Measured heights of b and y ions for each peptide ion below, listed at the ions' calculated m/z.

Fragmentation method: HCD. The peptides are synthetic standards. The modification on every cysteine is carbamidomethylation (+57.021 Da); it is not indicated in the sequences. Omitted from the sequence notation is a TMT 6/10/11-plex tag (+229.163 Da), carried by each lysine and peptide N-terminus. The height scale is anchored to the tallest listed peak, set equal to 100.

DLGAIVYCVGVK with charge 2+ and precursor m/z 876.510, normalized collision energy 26
* 345.197	60 [b1]
* 376.276	93 [y1]
* 458.281	51 [b2]
* 475.344	18 [y2]
* 515.303	22 [b3]
* 532.366	85 [y3]
* 586.340	72 [b4]
* 631.434	29 [y4]
* 699.424	97 [b5]
* 791.465	52 [y5]
* 798.492	100 [b6]
* 954.528	90 [y6]
* 961.556	37 [b7]
* 1053.596	78 [y7]
* 1121.586	17 [b8]
* 1166.681	28 [y8]
* 1220.655	27 [b9]
* 1237.718	12 [y9]
* 1277.676	16 [b10]
* 1294.739	32 [y10]
* 1376.745	28 [b11]
* 1407.823	22 [y11]

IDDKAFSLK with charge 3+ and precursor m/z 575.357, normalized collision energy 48
* 343.254	36 [b1]
* 376.276	69 [y1]
* 458.281	69 [b2]
* 465.787	13 [b4^2+]
* 489.360	24 [y2]
* 501.305	22 [b5^2+]
* 573.308	100 [b3]
* 574.839	11 [b6^2+]
* 576.392	54 [y3]
* 618.355	9 [b7^2+]
* 633.895	5 [y7^2+]
* 691.408	5 [y8^2+]
* 723.460	21 [y4]
* 794.497	20 [y5]

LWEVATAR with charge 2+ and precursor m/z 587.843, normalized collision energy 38
* 175.119	100 [y1]
* 246.156	9 [y2]
* 343.254	59 [b1]
* 347.204	7 [y3]
* 418.241	8 [y4]
* 517.309	36 [y5]
* 529.334	17 [b2]
* 646.352	16 [y6]
* 658.376	68 [b3]
* 757.445	40 [b4]
* 828.482	36 [b5]
* 832.431	50 [y7]
* 929.529	14 [b6]